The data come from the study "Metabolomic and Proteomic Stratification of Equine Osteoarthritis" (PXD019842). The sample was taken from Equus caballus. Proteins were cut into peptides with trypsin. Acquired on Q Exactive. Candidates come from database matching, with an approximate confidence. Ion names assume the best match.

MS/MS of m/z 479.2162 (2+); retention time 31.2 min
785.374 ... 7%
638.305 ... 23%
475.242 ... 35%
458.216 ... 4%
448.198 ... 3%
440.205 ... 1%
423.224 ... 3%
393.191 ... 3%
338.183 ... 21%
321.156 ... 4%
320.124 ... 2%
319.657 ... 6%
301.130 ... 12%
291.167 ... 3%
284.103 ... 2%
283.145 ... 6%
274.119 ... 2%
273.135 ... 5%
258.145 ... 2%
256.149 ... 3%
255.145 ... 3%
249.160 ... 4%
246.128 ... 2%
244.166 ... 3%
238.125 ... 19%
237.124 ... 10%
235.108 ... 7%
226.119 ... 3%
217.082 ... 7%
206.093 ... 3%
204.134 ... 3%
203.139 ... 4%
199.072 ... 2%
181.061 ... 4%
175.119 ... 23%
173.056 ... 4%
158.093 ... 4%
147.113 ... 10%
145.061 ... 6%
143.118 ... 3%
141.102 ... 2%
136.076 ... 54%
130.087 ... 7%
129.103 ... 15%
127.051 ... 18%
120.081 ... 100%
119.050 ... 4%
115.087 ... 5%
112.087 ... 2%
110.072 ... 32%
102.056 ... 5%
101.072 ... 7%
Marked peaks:
imm F 120.08
imm Y 136.08
y3 475.24
imm H 110.07
y4 638.31
y1 175.12
y2 338.18
int. YH 301.13
y5 785.37
a2 145.06
y4++ 319.66
int. YH-CO 273.14
b2 173.06
y3-NH3 458.22
y2-NH3 321.16
y1-NH3 158.09
y5++ 393.19
int. FYH 448.20
b3 320.12
imm R-NH3 112.09
Putative peptide: GDFYHYR
How sure: 0.99
Close rivals: none
Theoretical neutral mass: 956.4141 Da
Protein match: Complement C5 (C5, A0A9L0RMF3)
Protein positions: 1321-1327
Taxon: Equus caballus
Measured neutral mass: 956.418 Da